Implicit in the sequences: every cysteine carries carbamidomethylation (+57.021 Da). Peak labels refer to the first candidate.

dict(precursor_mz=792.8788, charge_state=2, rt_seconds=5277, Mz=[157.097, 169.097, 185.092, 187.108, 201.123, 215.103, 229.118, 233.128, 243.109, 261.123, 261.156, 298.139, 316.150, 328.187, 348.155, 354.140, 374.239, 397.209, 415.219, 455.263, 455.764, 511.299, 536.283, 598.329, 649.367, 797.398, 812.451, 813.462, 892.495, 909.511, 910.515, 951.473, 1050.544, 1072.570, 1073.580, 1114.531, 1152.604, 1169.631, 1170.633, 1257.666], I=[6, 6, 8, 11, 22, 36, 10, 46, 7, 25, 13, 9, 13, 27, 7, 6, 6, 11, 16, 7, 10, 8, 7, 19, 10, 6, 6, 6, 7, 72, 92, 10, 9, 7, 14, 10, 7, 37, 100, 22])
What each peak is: {"y7++": 397.209, "y9 +GT": 951.473, "y10 +Y": 1114.531, "y10-CH4SO": 1050.544, "b4-H2O": 354.140}
Interpretation: EGGQVYGTM[Oxidation]GGMLIR (weak); alternatively EGGQVYGTMGGM[Oxidation]LIR (very weak)
These differ only in where the modification sits.
Observed mass: 1583.743 Da
Probable second peptide in the scan: VDLSPYPTISHINK [z=2] - b2 215.103, y2 261.156, b3 328.187, y3 374.239, b4 415.219, y4 511.299, y5 598.329, y8 909.511, y10 1169.631

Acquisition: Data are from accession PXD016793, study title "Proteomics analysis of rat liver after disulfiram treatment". The biological source of the sample is Rattus norvegicus. Sample conditions: strain: Sprague-Dawley; material: liver; treatment: none (standard diet alone); dose: 0 mg/kg body weight; medium: standard diet; time: 12 weeks. Proteins were digested with trypsin. Acquisition details: instrument Q Exactive, fragmentation HCD.